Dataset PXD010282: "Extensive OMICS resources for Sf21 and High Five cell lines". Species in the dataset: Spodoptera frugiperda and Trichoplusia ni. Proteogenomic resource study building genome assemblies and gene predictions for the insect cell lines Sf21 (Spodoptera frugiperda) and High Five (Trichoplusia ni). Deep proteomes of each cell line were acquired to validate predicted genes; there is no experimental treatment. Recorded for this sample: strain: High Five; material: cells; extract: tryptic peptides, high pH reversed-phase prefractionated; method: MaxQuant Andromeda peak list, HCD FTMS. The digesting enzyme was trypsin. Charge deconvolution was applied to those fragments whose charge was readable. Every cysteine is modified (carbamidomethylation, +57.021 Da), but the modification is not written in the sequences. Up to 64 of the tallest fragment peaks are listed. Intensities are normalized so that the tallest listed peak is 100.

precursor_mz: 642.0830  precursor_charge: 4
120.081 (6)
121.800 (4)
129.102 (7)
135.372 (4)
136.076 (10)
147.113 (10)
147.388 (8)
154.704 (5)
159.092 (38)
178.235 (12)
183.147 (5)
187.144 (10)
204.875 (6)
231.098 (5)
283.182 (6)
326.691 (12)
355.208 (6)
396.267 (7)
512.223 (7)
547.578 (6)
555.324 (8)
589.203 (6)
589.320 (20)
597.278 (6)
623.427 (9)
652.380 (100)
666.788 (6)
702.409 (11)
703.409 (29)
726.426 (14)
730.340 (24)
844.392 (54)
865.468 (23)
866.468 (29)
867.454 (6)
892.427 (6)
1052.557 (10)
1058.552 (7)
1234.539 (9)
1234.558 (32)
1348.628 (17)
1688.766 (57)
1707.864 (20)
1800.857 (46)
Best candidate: KWAEGEFRDDPQLDLIPSLHAK
Estimated probability: 0.90
PTMs: none | Mass error: +0.2 ppm | Bond coverage: 8 of 21 | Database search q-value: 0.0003 | Protein: Signal transducing adapter molecule 1 (LOC113493098, A0A7E5VEJ8) | Location: 115-136 | Neutral mass: 2564.303 Da
Marked peaks:
120.081 (6) "immonium F"
121.800 (4) "?"
129.102 (7) "y_1-H2O"
135.372 (4) "?"
136.076 (10) "?"
147.113 (10) "y_1"
147.388 (8) "?"
154.704 (5) "?"
159.092 (38) "immonium W"
178.235 (12) "?"
183.147 (5) "?"
187.144 (10) "?"
204.875 (6) "?"
231.098 (5) "?"
283.182 (6) "?"
326.691 (12) "y_6++"
355.208 (6) "y_3"
396.267 (7) "?"
512.223 (7) "?"
547.578 (6) "?"
555.324 (8) "y_5"
589.203 (6) "?"
589.320 (20) "?"
597.278 (6) "?"
623.427 (9) "?"
652.380 (100) "y_6"
666.788 (6) "?"
702.409 (11) "?"
703.409 (29) "?"
726.426 (14) "?"
730.340 (24) "b_12++"
844.392 (54) "b_14++"
865.468 (23) "?"
866.468 (29) "?"
867.454 (6) "?"
892.427 (6) "b_15-NH3++"
1052.557 (10) "?"
1058.552 (7) "?"
1234.539 (9) "b_10"
1234.558 (32) "?"
1348.628 (17) "?"
1688.766 (57) "?"
1707.864 (20) "?"
1800.857 (46) "b_15"